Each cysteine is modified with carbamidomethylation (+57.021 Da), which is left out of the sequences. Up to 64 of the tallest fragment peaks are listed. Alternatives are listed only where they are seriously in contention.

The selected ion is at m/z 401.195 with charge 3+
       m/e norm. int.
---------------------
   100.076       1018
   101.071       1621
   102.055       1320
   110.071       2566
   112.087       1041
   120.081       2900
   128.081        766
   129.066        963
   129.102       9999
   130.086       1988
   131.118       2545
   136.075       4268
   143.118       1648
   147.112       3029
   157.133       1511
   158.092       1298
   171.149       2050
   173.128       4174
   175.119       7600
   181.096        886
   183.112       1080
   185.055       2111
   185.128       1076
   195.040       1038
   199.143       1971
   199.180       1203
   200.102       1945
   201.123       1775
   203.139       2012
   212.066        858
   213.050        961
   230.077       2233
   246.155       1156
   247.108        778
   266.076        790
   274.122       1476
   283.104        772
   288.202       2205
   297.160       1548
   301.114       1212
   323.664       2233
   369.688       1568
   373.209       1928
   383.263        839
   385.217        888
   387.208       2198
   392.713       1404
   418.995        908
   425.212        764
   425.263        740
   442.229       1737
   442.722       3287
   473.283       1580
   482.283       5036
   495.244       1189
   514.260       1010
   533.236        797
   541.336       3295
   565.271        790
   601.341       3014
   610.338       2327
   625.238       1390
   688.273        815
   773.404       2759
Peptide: DNAQYQGHIR 99%
Calculated mass: 1200.5636 Da
Intensity explained: 36%
Bonds covered: 8 of 9
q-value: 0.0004
Source protein: Rhodanese domain-containing protein (Mp_5g13200, A0AAF6BHV6)
Location: 309-318
Organism: Marchantia polymorpha
Measured neutral mass: 1200.563 Da
Order taken from the database: D1-N2
Matched peaks:
y1 175.119
y4 482.283
immonium Y 136.075
y7-NH3^2 442.722
y6 773.404
immonium H 110.071
y5 610.338
b2 230.077
y2 288.202
y6^2 387.208
immonium Q 101.071
y5-NH3^2 297.160
y1-NH3 158.092
b3 301.114
immonium R-NH3 112.087
b2-NH3 213.050
b2-H2O 212.066
b3-H2O 283.104
y3 425.263

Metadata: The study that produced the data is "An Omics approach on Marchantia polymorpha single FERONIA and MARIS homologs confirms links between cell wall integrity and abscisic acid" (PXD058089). The specimen is from Marchantia polymorpha. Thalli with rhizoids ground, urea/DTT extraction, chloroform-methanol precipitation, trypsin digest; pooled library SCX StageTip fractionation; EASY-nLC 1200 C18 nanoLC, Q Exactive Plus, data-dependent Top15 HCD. Recorded for this sample: run type: fraction series; material: thallus with rhizoids; pooled conditions: Tak-1, Tak-2, Mpfer-1, Mpmri-1; extract: strong cation exchange fractionation; fraction: SCX fraction 8. Protein cleavage by trypsin. Recorded with HCD fragmentation (instrument: Q Exactive Plus).